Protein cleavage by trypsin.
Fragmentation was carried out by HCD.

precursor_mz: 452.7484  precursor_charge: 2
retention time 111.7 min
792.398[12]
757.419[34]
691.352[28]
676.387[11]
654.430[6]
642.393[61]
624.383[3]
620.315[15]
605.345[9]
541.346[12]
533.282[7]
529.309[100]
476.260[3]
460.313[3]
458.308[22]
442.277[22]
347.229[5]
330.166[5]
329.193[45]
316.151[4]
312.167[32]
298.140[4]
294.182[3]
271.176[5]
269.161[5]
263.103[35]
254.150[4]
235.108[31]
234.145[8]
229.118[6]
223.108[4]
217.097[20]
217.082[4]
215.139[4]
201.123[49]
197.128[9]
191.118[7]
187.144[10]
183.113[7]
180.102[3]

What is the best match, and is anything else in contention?
FDISLPGR
Match probability: 99%
Lower-ranked matches: none

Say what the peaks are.
int(IS-H2O): 183.113
int(IS): 201.123
int(DI): 229.118
a2: 235.108
b2: 263.103
int(DIS-H2O): 298.140
y3-NH3: 312.167
int(DIS): 316.151
y3: 329.193
y4: 442.277
y5: 529.309
y6-H2O: 624.383
y6: 642.393
y7: 757.419

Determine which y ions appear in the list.
y3, y4, y5, y6 and y7.

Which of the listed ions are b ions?
b2.

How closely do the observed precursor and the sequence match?
The calculated m/z equals 452.7480; accordingly, the error equals +0.9 ppm.

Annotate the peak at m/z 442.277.
m/z 442.277 is labelled y4, which refers to the last 4 residues (LPGR), charge 1+.